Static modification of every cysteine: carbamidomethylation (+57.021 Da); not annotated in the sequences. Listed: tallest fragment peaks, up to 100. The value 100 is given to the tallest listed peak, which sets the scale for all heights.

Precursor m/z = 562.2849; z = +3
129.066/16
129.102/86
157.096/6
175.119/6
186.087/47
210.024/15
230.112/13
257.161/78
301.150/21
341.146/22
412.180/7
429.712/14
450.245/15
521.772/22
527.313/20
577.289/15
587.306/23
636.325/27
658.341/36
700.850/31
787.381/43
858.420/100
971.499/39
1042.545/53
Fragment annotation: {"175.12": "y1", "450.25": "y3", "587.31": "y4", "658.34": "y5", "787.38": "y6", "858.42": "y7", "429.71": "y7++", "971.50": "y8", "1042.55": "y9", "521.77": "y9++", "636.33": "y11++", "700.85": "y12++", "129.07": "b2", "186.09": "b3", "577.29": "y10-NH3++", "129.10": "internal-GV-CO", "157.10": "internal-GV", "230.11": "internal-TQ", "301.15": "internal-TQA"}
What it could be:
#1 AGGVETQAIAEAHFQR - 99%
Molecular formula: C72H113N23O24
Bond coverage: 12 of 15
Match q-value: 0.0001
Protein: Glycosyl transferase (PP_1786, Q88LZ0)
Species: Pseudomonas putida
Precursor neutral mass: 1683.833 Da

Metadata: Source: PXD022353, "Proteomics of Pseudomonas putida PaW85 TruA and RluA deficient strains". Material from Pseudomonas putida KT2440 was analysed. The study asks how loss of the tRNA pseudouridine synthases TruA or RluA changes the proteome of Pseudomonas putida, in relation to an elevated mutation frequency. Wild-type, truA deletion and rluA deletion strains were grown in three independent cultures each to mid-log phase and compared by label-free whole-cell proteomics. Sample details: strain: PaW85 (KT2440 isogenic); material: whole cells; genotype: truA deletion; medium: M9 glucose + casamino acids; time: mid-log phase. The digestion used trypsin. Spectrometer: LTQ Orbitrap XL.